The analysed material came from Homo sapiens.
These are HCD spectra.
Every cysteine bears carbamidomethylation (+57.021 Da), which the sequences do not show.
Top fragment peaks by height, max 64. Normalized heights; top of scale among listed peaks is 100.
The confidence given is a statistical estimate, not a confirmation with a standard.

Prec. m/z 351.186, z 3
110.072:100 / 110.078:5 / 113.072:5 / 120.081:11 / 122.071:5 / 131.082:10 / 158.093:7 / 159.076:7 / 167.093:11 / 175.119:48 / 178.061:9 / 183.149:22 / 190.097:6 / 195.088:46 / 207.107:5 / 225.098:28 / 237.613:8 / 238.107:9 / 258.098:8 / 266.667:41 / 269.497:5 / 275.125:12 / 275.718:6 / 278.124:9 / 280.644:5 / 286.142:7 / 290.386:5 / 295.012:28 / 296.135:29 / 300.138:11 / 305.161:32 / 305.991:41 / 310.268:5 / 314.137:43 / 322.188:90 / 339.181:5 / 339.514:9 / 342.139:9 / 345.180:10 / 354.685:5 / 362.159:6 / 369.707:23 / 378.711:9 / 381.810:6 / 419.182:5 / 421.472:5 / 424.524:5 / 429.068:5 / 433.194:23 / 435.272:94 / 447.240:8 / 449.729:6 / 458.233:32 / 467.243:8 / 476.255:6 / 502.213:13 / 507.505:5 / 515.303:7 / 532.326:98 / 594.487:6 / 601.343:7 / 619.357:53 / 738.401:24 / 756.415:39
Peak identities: 110.072 -> imm(H), 120.081 -> imm(F), 131.082 -> a2, 158.093 -> y1-NH3, 159.076 -> b2, 167.093 -> int(GH-CO), 175.119 -> y1, 195.088 -> int(GH), 225.098 -> int(HS), 266.667 -> y4++, 275.125 -> int(HH), 278.124 -> b3-H2O, 296.135 -> b3, 300.138 -> b6-H2O++, 305.161 -> y2-NH3, 322.188 -> y2, 345.180 -> parent-H2O+++, 362.159 -> int(HHS), 369.707 -> y6-H2O++, 378.711 -> y6++, 419.182 -> int(GHHS), 433.194 -> b4, 435.272 -> y3, 447.240 -> y7++, 467.243 -> y8-NH3++, 502.213 -> b5-H2O, 515.303 -> y4-NH3, 532.326 -> y4, 601.343 -> y5-H2O, 619.357 -> y5, 738.401 -> y6-H2O, 756.415 -> y6
Match: TGHHSPLFR
Confidence in the match: high
Could also be: none
PTMs: none
Formula: C47H70N16O12
Share of listed intensity explained: 73%
Cleavages seen: 7 of 8
Protein's organism: Homo sapiens
Precursor neutral mass: 1050.536 Da
Order taken from the database: T1-G2